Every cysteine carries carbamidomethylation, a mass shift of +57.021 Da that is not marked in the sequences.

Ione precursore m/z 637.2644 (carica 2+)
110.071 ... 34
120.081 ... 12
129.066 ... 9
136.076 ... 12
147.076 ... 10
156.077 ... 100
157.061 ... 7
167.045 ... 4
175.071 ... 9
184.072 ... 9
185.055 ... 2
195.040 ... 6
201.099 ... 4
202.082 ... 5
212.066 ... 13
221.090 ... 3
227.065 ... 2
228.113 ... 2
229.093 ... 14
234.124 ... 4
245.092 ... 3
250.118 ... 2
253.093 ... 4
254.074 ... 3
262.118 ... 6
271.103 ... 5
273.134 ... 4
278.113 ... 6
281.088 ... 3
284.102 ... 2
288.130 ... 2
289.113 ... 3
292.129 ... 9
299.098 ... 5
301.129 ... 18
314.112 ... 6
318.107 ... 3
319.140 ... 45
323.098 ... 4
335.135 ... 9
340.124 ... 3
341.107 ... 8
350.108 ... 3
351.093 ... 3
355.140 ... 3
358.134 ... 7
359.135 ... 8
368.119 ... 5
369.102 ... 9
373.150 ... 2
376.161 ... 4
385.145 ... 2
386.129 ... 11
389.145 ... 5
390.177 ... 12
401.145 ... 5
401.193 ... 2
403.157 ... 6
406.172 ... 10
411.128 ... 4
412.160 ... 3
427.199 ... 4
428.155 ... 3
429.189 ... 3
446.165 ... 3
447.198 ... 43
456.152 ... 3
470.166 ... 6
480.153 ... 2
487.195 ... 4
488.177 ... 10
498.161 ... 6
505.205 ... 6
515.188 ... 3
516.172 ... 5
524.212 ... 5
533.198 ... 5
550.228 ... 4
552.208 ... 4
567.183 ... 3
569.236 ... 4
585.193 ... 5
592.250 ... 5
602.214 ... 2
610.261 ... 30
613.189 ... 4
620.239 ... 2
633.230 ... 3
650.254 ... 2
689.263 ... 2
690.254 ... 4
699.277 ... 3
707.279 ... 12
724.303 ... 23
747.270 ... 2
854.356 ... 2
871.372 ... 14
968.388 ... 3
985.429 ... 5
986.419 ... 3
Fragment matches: {"156.077": "y1 +H", "319.140": "y2 +Y", "390.177": "y3 +A", "447.198": "y4 +G", "610.261": "y5 +Y", "724.303": "y6 +N", "871.372": "y7 +F", "175.071": "b2 +SS", "289.113": "b3 +N", "403.157": "b4 +N", "550.228": "b5 +F", "301.129": "y2-H2O", "429.189": "y4-H2O", "707.279": "y6-NH3", "968.388": "y8-NH3", "157.061": "b2-H2O", "271.103": "b3-H2O", "385.145": "b4-H2O", "386.129": "b4-NH3", "533.198": "b5-NH3", "147.076": "a2", "129.066": "int(GA)", "184.072": "int(SN-H2O)", "201.099": "int(NN-CO)", "202.082": "int(SN)", "221.090": "int(YG)", "229.093": "int(NN)", "234.124": "int(NF-CO)", "250.118": "int(NY-CO)", "262.118": "int(NF)", "278.113": "int(NY)", "292.129": "int(YGA)", "335.135": "int(NYG)", "376.161": "int(NNF)", "406.172": "int(NYGA)", "110.071": "immonium H", "120.081": "immonium F", "136.076": "immonium Y"}
Call: SSNNFNYGAYH - 99%
Elemental formula: C56H72N16O19; Mass error: -1.3 ppm; Share of listed intensity explained: 67%; Cleavages seen: 9 of 10; Protein: Carboxypeptidase A4 (CPA4, Q9UI42); Protein positions: 114-124; Measured neutral mass: 1272.514 Da

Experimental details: Organism: Homo sapiens. Spectra were acquired by HCD fragmentation.